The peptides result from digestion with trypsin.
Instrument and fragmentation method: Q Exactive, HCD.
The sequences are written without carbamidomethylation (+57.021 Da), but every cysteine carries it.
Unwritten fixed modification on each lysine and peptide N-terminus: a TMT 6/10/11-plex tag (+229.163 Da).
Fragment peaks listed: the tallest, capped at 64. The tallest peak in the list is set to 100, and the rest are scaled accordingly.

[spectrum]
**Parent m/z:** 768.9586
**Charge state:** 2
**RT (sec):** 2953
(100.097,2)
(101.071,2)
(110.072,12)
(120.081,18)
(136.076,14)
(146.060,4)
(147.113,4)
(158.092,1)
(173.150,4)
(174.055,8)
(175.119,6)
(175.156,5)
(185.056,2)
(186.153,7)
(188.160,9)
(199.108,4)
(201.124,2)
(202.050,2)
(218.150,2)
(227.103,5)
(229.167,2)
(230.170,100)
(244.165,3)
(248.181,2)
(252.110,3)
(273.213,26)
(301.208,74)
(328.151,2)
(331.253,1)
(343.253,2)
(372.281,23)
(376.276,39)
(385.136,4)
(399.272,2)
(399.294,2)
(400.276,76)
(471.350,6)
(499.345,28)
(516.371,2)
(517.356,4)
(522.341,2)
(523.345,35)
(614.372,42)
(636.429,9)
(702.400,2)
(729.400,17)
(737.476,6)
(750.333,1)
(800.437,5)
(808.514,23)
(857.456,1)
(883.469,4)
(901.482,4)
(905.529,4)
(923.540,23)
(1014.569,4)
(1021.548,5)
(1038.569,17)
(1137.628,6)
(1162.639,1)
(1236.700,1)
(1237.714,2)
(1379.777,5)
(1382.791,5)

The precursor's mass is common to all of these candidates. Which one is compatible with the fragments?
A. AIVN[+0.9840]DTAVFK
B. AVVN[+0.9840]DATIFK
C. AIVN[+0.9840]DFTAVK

Chosen: B (AVVN[+0.9840]DATIFK). Number of matched b and y ions: 5 for A, 17 for B and 3 for C.

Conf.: firm, 99%
Peak labels: 376.276 = y1; 523.345 = y2; 636.429 = y3; 737.476 = y4; 808.514 = y5; 923.540 = y6; 1038.569 = y7; 1137.628 = y8; 1236.700 = y9; 301.208 = b1; 400.276 = b2; 499.345 = b3; 614.372 = b4; 729.400 = b5; 800.437 = b6; 901.482 = b7; 1014.569 = b8; 905.529 = y6-H2O; 1021.548 = y7-NH3; 883.469 = b7-H2O; 273.213 = a1; 372.281 = a2; 471.350 = a3; 120.081 = F immonium; 230.170 = tag ion; 1237.714 = y9 isotope